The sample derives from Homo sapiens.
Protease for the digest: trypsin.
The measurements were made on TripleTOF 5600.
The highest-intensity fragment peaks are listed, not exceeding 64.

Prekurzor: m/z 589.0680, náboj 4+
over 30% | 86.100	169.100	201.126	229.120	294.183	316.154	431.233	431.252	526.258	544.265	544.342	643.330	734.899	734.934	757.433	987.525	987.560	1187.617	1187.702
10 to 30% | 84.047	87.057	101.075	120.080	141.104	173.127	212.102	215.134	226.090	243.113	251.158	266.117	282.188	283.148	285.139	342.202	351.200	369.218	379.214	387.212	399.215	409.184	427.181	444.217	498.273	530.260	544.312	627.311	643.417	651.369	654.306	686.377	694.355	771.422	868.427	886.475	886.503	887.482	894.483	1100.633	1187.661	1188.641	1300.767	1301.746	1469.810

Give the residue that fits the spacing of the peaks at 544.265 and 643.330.
Difference 99.065, in line with valine (V) (residue mass 99.068).

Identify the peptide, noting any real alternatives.
* VELSDVQNPAISITENVLHFK, probability 99%

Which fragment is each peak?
{"987.525": "y(8)", "201.126": "a(2)", "229.120": "b(2)", "544.265": "b(5)", "643.330": "b(6)", "734.899": "y(13)^2+", "757.433": "y(6)", "526.258": "b(5)-H2O", "431.233": "y(3)", "294.183": "y(2)", "215.134": "y(5)^3+", "342.202": "b(3)", "887.482": "y(7) isotope", "886.475": "y(7)", "120.080": "imm. F", "686.377": "y(12)^2+", "1187.661": "y(10)"}

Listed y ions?
y2, y3, y5, y6, y7, y8, y10, y12 and y13.